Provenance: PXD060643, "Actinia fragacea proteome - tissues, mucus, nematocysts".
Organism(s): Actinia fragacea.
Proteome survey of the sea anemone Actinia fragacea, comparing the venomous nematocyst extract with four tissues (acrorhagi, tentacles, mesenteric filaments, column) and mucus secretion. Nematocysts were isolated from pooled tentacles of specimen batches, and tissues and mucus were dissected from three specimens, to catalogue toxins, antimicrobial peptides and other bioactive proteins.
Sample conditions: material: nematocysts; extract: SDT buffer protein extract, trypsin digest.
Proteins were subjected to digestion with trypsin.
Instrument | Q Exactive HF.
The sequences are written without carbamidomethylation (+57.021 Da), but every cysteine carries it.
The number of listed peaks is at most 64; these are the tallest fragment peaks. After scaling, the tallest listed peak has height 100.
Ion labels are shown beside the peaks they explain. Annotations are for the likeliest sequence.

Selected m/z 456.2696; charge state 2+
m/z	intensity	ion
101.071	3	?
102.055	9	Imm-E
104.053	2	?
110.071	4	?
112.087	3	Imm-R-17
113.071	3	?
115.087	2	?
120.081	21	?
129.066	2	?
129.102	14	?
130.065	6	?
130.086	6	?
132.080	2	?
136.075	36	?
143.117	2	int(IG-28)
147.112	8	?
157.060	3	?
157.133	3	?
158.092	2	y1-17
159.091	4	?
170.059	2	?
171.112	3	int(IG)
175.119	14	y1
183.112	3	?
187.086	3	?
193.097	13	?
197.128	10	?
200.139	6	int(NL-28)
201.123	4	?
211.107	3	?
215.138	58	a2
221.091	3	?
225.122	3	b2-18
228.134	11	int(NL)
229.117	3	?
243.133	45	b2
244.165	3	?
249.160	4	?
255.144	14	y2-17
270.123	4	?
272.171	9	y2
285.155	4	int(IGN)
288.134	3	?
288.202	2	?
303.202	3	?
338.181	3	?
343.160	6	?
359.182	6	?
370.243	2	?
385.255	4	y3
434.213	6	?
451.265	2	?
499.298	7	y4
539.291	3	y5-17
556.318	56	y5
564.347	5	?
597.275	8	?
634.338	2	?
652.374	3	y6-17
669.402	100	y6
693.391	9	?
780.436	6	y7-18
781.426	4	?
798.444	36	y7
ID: IEIGNLPR (firm)
Mods: none | Elemental formula: C40H70N12O12 | Theoretical neutral mass: 910.5236 Da | Error: +1.1 ppm | Bonds covered: 7 of 7 | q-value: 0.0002 | Neutral mass: 910.525 Da